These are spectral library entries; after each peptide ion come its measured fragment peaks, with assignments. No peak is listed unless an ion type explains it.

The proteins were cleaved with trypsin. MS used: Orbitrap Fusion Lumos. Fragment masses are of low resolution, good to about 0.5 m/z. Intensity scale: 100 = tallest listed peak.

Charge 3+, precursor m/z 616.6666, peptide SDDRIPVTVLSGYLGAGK
332.16; 10 "y4"
342.59; 9 "b6++"
392.31; 5 "b7++"
442.96; 11 "b8++"
445.37; 10 "y5"
492.42; 7 "b9++"
549.12; 9 "b10++"
587.31; 14 "b5"
608.36; 8 "y6"
665.35; 47 "y7"
752.40; 100 "y8"
755.38; 6 "a7"
783.44; 25 "b7"
847.44; 6 "y9-H2O"
865.51; 62 "y9"
884.48; 46 "b8"
955.54; 12 "a9"
964.65; 13 "y10"
983.54; 60 "b9"
1065.70; 9 "y11"
1096.62; 6 "b10"
How sure: 0.99

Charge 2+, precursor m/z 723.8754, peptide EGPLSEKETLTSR
187.07; 2 "b2"
266.18; 5 "b3-H2O"
284.20; 3 "b3"
363.28; 3 "y3"
369.27; 5 "a4"
466.23; 4 "b5-H2O"
476.40; 3 "y4"
525.80; 6 "y9++"
577.30; 9 "y5"
595.32; 2 "b6-H2O"
613.24; 2 "b6"
631.07; 30 "y11++"
659.60; 27 "y12++"
688.47; 3 "y6-H2O"
706.33; 27 "y6"
715.15; 100 "precursor-H2O++"
834.48; 24 "y7"
852.52; 2 "b8-H2O"
870.49; 2 "b8"
945.55; 3 "y8-H2O"
963.50; 25 "y8"
971.50; 2 "b9"
1032.65; 6 "y9-H2O"
1050.59; 48 "y9"
1066.65; 2 "b10-H2O"
1163.69; 9 "y10"
1260.70; 2 "y11"
How sure: 0.99